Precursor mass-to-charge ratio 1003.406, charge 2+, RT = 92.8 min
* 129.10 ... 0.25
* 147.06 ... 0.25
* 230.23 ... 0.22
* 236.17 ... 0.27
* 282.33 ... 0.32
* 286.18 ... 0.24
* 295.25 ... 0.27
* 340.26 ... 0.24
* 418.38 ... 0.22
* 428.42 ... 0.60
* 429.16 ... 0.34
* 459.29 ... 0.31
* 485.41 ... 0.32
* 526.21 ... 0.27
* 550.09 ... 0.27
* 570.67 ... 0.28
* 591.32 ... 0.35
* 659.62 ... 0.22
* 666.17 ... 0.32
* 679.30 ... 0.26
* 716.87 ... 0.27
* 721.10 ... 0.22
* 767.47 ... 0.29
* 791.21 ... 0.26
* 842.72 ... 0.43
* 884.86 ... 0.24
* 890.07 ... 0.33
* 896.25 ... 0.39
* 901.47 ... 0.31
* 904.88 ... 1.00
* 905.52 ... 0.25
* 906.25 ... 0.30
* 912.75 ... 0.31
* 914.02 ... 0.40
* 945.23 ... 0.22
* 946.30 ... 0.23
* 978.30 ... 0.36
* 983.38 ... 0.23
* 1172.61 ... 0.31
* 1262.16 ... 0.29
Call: S(+79.97)M(+15.99)T(+79.97)PEITSSEPANGPPSK [long shot]; else SM(+15.99)T(+79.97)PEIT(+79.97)SSEPANGPPSK [long shot]; else S(+79.97)M(+15.99)TPEIT(+79.97)SSEPANGPPSK [long shot]; else S(+79.97)M(+15.99)TPEITS(+79.97)SEPANGPPSK [long shot]
Observed mass: 2004.797 Da
Fragment assignments for the first candidate:
y1: 147.06
y4: 428.42
y5: 485.41
y8: 767.47
y9: 896.25
y10: 983.38
y1-H2O: 129.10

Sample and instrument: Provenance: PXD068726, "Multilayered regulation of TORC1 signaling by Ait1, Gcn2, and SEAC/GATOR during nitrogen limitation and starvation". Derived from Saccharomyces cerevisiae. The study examines how the TORC1 regulators Ait1, Gcn2 and SEAC/GATOR tune TORC1 signalling in budding yeast as cells shift from glutamine to proline medium and then to complete nitrogen starvation. Phosphoproteomics, with total protein measured from the enrichment flow-through, is compared across mutant strains and nitrogen conditions. Proteins reduced/alkylated (TCEP, iodoacetamide), digested with LysC then trypsin, C18 desalted, phosphopeptides enriched with Ti(IV)-IMAC (flow-through kept for total protein); label-free LC-MS/MS on Orbitrap Fusion Lumos. The digestion used trypsin. Instrument: Orbitrap Fusion Lumos. Expect fragment mass errors of up to 0.5 m/z.